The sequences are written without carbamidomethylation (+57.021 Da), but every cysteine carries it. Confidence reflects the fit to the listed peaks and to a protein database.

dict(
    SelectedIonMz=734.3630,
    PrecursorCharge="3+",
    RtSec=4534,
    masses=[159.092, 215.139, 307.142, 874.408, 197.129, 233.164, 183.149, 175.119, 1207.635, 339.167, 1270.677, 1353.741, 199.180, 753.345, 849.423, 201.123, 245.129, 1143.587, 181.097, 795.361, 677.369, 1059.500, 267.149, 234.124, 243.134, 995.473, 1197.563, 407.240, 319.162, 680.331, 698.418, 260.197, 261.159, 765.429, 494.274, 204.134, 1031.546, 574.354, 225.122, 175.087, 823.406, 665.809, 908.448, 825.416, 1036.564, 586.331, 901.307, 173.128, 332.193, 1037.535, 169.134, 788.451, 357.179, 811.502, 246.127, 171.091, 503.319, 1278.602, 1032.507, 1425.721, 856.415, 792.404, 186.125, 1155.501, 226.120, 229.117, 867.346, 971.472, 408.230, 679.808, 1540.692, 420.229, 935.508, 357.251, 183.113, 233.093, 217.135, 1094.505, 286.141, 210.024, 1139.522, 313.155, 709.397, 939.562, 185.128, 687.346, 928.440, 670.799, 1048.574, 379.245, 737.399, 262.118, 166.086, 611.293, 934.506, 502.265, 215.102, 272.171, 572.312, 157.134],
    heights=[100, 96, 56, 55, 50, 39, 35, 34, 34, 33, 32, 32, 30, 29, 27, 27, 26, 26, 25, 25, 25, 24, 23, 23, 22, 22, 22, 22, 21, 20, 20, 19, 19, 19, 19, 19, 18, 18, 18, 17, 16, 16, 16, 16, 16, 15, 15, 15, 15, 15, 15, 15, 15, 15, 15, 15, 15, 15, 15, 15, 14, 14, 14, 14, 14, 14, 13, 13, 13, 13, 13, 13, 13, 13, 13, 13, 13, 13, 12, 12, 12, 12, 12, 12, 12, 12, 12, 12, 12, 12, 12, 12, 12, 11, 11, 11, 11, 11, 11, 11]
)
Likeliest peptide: EINFDDNPLLRPPMEICK, good, 90%
Modifications: only the fixed ones
Elemental formula: C96H153N25O30S2
Theoretical neutral mass: 2200.0657 Da
Intensity explained: 23%
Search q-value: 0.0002
Protein match: Leucine rich repeats and death domain containing 1 (LRRD1, A0AC11BPY2)
Protein's organism: Ovis aries
Stretches of unproven order: E1-I2, D5-N7, P8-L9, L10-R11, P12-E15, C17-K18
Fragment matches:
307.14  y2
420.23  y3
874.41  y7
1143.59  y9
572.31  y9++
1353.74  y11
677.37  y11++
849.42  y14++
243.13  b2
357.18  b3
856.42  y7-H2O
971.47  y16-NH3++
225.12  b2-H2O
339.17  b3-H2O
215.14  a2

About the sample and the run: Source organism: Ovis aries. The digest was prepared with trypsin. These spectra were measured on Q Exactive Plus.